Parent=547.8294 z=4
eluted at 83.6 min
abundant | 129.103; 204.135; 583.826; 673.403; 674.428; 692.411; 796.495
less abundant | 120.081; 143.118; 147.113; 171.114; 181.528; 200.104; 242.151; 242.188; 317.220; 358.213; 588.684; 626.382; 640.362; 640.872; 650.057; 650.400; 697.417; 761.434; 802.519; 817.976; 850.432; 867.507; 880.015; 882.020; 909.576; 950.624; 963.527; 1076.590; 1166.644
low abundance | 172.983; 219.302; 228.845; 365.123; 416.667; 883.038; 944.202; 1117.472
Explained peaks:
120.081: F immonium
129.103: y1-18
143.118: a2
147.113: y1
171.114: b2
200.104: internal-GAA
204.135: y2
242.151: b3
242.188: internal-LK
317.220: y3
358.213: internal-PFI
583.826: y10^2
640.362: y11^2
673.403: y18^3
674.428: y6
692.411: y19^3
761.434: y13^2
796.495: b8
802.519: y7
817.976: y14^2
880.015: b16^2
882.020: y15^2
909.576: b9
1166.644: y10
Candidates, best first:
* LGAALKLELIGC[Carbamidomethyl]FKPFIIGK, 99%
Monoisotopic mass: 2187.2854 Da
Share of listed intensity explained: 71%
Precursor neutral mass: 2187.288 Da
Order not shown by the fragments: A4-L5, G11-F13, P15-F16

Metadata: Sampled organism(s): Lepeophtheirus salmonis. Recorded for this sample: material: cement (egg string material); time: adult female; extract: SDS-PAGE gel band at 100 kDa. Protein cleavage by trypsin. Fragmentation by HCD; spectra measured on Orbitrap Eclipse.